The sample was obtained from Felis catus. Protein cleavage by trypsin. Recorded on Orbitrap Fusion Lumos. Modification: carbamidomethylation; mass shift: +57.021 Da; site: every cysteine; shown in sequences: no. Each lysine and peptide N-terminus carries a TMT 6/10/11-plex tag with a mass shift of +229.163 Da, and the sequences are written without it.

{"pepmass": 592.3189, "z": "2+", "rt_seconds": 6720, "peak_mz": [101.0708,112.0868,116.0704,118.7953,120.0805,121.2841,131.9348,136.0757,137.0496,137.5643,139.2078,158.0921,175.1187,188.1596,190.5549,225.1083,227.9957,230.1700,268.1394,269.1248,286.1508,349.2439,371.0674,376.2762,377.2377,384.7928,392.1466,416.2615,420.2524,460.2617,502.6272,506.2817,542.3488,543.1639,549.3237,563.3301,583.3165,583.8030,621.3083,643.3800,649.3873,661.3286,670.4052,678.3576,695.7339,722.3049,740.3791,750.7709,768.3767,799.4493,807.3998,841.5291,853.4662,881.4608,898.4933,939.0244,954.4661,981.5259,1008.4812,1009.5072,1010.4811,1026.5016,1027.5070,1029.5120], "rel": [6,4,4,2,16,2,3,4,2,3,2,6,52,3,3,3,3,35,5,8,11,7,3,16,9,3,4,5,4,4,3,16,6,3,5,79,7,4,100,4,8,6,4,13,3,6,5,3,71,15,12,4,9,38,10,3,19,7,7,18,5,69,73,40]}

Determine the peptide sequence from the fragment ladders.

The precursor at m/z 592.3189 with charge 2+ has a neutral mass of 1182.623 Da.

y series, C-terminal end first, starting from the mass of water plus a proton (19.018):
y1 175.1187: +156.1009 = R
y3 416.2615: +241.1428 = a gap (could be L/I + Q, in either order)
y4 563.3301: +147.0686 = F
y5 678.3576: +115.0275 = D
y6 807.3998: +129.0422 = E
Going from the last y ion to the whole peptide (MH+): 376.23 = F with the terminal +229.16

b series, N-terminal end first, starting from the mass of a proton (1.007):
b1 377.2377: +376.2304 = F with the terminal +229.16
b2 506.2817: +129.0440 = E
b3 621.3083: +115.0266 = D
b4 768.3767: +147.0684 = F
b5 881.4608: +113.0841 = L/I
Beyond the last b ion, up to the whole peptide (MH+, less water): 284.16 = a gap (could be Q + R, in either order)

Between the cleavages of b 881.4608 and y 175.1187, by the precursor mass: 128.06 = Q

Matched peptide: FEDFLQR. Calculated mass: 1182.624 Da. Caveat: nothing in these steps tells L from I.

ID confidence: 0.99
Explained peaks:
y1: 175.1187
y3: 416.2615
y4: 563.3301
y5: 678.3576
y6: 807.3998
b1: 377.2377
b2: 506.2817
b3: 621.3083
b4: 768.3767
b5: 881.4608
y1-NH3: 158.0921
y2-NH3: 286.1508
y5-NH3: 661.3286
a1: 349.2439
a4: 740.3791
a5: 853.4662
precursor-H2O 2+: 583.3165
precursor-NH3 2+: 583.8030
int. EDF: 392.1466
imm. Q: 101.0708
imm. R-NH3: 112.0868
imm. F: 120.0805
tag ion: 230.1700